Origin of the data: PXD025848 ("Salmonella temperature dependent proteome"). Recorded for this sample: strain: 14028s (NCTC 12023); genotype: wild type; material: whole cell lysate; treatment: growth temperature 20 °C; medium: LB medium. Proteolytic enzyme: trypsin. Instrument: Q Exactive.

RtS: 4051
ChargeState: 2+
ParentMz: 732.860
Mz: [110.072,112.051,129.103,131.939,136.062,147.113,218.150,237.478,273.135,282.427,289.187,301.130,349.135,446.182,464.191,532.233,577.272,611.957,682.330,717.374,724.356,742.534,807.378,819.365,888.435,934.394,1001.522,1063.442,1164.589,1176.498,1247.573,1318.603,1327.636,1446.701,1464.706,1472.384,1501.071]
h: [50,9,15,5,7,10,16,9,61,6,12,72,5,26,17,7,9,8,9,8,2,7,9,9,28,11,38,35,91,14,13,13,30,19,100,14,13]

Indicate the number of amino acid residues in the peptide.
13 amino acid residues.

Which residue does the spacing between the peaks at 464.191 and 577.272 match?
A difference of 113.081 is observed; it matches leucine or isoleucine (L/I), residue mass 113.084.

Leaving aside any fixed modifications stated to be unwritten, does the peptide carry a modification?
No, none.

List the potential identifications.
HYYLGNADEIAAK 0.99

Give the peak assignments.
{"147.113": "y1", "218.150": "y2", "289.187": "y3", "717.374": "y7", "888.435": "y9", "1001.522": "y10", "1164.589": "y11", "1327.636": "y12", "301.130": "b2", "464.191": "b3", "577.272": "b4", "819.365": "b7", "934.394": "b8", "1063.442": "b9", "532.233": "b9^2+", "1247.573": "b11", "1318.603": "b12", "129.103": "y1-H2O", "446.182": "b3-H2O", "273.135": "a2", "724.356": "precursor-NH3^2+", "1464.706": "precursor", "110.072": "imm(H)"}

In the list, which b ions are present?
b2, b3, b4, b7, b8, b9, b11 and b12.